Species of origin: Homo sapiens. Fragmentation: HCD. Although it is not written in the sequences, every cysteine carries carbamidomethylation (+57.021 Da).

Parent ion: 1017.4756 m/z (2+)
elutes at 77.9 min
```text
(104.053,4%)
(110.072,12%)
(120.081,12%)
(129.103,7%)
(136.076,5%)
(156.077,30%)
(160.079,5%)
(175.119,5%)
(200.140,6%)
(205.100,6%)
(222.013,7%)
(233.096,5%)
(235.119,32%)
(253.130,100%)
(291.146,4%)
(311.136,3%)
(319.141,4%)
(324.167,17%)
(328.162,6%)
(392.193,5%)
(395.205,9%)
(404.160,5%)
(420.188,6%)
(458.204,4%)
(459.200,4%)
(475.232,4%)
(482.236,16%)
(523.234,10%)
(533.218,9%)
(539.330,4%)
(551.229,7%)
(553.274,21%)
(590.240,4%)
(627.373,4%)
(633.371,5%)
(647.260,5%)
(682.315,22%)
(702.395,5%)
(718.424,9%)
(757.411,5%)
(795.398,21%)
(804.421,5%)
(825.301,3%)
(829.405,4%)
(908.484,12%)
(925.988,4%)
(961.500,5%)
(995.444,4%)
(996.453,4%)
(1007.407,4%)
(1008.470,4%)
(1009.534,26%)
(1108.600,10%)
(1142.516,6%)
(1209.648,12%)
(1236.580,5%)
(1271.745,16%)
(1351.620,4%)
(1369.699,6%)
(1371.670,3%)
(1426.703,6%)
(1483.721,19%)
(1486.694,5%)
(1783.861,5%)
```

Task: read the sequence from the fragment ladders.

The precursor at m/z 1017.4756, charge 2+, has a neutral mass of 2032.937 Da.

y ladder as read from the C-terminus, with water plus a proton (19.018) as the base:
y1 156.077: +137.059 = H
y2 253.130: +97.053 = P
y3 324.167: +71.037 = A
y4 395.205: +71.038 = A
y5 482.236: +87.031 = S
y6 553.274: +71.038 = A
y7 682.315: +129.041 = E
y8 795.398: +113.083 = L/I
y9 908.484: +113.086 = L/I
y10 1009.534: +101.050 = T
y11 1108.600: +99.066 = V
y12 1209.648: +101.048 = T
y14 1426.703: +217.055 = a gap that may be C(+57.02) + G (this step gives no order)
y15 1483.721: +57.018 = G
From the last y ion to the whole peptide (MH+): 550.22 = unidentified residues

b series from the N-terminal end, starting value H+ (1.007):
b2 233.096: +232.089 = a gap that may be M + T (this step gives no order)
b? 404.160: +171.064 = a gap that may be G + N (this step gives no order)
b? 551.229: +147.069 = F
b? 825.301: +274.072 = a gap that may be C(+57.02) + N (this step gives no order)

Sequence with mass gaps: (232.089 Da)(171.064 Da)FG(217.055 Da)TVTLLEASAAPH. Leu and Ile weigh the same, so both are written L.

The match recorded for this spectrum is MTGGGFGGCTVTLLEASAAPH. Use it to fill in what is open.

MT weighs 232.088, for the gap of 232.089.
GGG weighs 171.064, for the gap of 171.064.
GC[Carbamidomethyl] weighs 217.052, for the gap of 217.055.
Total: 2032.935 Da calculated, 2032.937 Da from the precursor.

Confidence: very high, 99%
Assigned peaks:
m/z 104.053: M immonium
m/z 110.072: H immonium
m/z 120.081: F immonium
m/z 156.077: y1
m/z 205.100: a2
m/z 233.096: b2
m/z 235.119: y2-H2O
m/z 253.130: y2
m/z 319.141: int. GGGF
m/z 324.167: y3
m/z 395.205: y4
m/z 404.160: b5
m/z 482.236: y5
m/z 523.234: a6
m/z 533.218: b6-H2O
m/z 551.229: b6
m/z 553.274: y6
m/z 590.240: b7-H2O
m/z 647.260: b8-H2O
m/z 682.315: y7
m/z 795.398: y8
m/z 825.301: b9
m/z 908.484: y9
m/z 1007.407: b11-H2O
m/z 1008.470: precursor-H2O²⁺
m/z 1009.534: y10
m/z 1108.600: y11
m/z 1209.648: y12
m/z 1426.703: y14
m/z 1483.721: y15
m/z 1783.861: y19-H2O